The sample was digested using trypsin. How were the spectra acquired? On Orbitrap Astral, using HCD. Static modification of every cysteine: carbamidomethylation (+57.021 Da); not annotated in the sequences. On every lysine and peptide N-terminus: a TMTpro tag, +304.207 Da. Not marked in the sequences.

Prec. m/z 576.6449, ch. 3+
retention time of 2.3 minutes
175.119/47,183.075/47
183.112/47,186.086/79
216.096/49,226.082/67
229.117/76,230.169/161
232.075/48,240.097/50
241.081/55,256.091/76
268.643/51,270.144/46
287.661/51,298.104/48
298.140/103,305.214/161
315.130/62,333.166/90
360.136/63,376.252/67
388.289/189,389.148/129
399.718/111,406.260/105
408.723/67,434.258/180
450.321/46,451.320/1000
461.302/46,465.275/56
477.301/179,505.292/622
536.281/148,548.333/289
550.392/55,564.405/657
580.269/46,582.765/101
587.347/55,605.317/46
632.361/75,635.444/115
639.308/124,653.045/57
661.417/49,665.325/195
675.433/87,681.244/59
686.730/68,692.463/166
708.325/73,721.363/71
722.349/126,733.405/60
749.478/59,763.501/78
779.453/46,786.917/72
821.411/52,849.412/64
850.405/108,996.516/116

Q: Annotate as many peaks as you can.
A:
- y1, 451.320
- y2, 564.405
- y3, 635.444
- y4, 749.478
- b1, 376.252
- b2, 536.281
- b3, 665.325
- b4, 722.349
- b5, 850.405
- int. EGQ, 315.130
- whole tag, 305.214

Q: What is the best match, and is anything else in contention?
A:
* ACEGQENAIK | high, 99%

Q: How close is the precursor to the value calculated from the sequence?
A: The expected m/z is 576.6462, making the error -2.3 ppm.

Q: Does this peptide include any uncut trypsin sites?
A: No missed cleavages.

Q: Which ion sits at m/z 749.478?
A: Peak at m/z 749.478, assigned y4: the last 4 residues (NAIK), charge 1+.